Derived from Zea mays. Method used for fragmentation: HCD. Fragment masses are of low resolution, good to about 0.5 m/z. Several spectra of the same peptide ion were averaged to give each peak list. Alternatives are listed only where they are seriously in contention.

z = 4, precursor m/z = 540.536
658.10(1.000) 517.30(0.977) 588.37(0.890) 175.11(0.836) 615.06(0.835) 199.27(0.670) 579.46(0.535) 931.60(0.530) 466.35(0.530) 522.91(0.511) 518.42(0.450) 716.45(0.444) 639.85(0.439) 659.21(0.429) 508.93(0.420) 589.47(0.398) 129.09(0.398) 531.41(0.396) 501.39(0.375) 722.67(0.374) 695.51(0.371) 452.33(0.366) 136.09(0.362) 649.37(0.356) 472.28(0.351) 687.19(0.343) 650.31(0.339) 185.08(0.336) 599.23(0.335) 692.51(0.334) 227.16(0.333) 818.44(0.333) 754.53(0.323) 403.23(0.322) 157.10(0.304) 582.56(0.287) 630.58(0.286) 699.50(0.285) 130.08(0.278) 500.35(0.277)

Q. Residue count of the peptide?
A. 19 residues in total.

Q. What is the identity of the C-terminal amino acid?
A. Arginine, symbol R.

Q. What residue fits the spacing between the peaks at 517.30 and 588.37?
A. It works out to 71.07, which fits alanine (A) (residue mass 71.04).

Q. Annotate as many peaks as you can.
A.
ion	m/z
y1 +R	175.11
y3 +LD	403.23
y4 +N	517.30
y5 +A	588.37
y6 +Q	716.45
b2 +LL	227.16
b9++	522.91
b10++ +L	579.46
b13++ +ASQ	722.67
y4-NH3	500.35
y6-NH3	699.50
a2	199.27
b8++ or y8++	466.35
y11++ or b11++	615.06
y8 or b8	931.60
y4 iso1	518.42
y5 iso1	589.47

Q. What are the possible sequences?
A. LLEDVHSHILASQQANLDR, confident

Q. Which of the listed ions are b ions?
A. b2, b9, b10 and b13.

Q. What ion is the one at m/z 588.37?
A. At m/z 588.37 the ion is y5, which denotes the last 5 residues (ANLDR), charge 1+.